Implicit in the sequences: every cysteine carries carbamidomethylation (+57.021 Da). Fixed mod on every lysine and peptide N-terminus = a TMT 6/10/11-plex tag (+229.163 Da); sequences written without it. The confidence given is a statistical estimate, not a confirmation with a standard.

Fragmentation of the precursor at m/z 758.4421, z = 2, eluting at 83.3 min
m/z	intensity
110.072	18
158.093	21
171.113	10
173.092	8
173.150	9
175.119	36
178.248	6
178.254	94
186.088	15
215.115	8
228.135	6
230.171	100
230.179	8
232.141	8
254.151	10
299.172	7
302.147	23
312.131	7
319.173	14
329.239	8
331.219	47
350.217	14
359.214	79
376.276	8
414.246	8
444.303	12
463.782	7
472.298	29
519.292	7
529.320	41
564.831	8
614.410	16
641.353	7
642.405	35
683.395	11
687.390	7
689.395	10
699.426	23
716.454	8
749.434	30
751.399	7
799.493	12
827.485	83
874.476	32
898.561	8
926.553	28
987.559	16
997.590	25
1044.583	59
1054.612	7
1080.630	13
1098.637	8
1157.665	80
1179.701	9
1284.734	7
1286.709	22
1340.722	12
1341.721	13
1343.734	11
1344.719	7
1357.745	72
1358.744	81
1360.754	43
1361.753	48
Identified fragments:
ion	m/z
y1	175.119
y2	232.141
y3	319.173
y5	519.292
y7	689.395
y9	874.476
y10	987.559
y11	1044.583
y12	1157.665
b1	359.214
b2	472.298
b3	529.320
b4	642.405
b5	699.426
b6	827.485
b7	926.553
b8	997.590
b9	1098.637
b11	1284.734
y1-NH3	158.093
y2-NH3	215.115
y3-NH3	302.147
b9-H2O	1080.630
b10-H2O	1179.701
a1	331.219
a2	444.303
a4	614.410
a6	799.493
a7	898.561
p-H2O²⁺	749.434
int(LG)	171.113
int(AT)	173.092
int(GQ)	186.088
int(QV)	228.135
int(LGQ)	299.172
tag ion	230.171
Top hit: ELGLGQVATVSGR (0.99)
Precursor error: +5.1 ppm | Share of listed intensity explained: 63% | Bonds covered: 12 of 12 | Protein match: 2,3-bisphosphoglycerate-independent phosphoglycerate mutase (gpmI, B8FXW0) | Location: 171-183 | Species: Desulfitobacterium hafniense | Precursor neutral mass: 1514.870 Da

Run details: Sample from Desulfitobacterium hafniense DCB-2. Sample details: strain: DCB-2; material: cells; extract: OFF-Gel peptide fraction; fraction: 03. For digestion, trypsin was used. Measured on Orbitrap Fusion Lumos (HCD).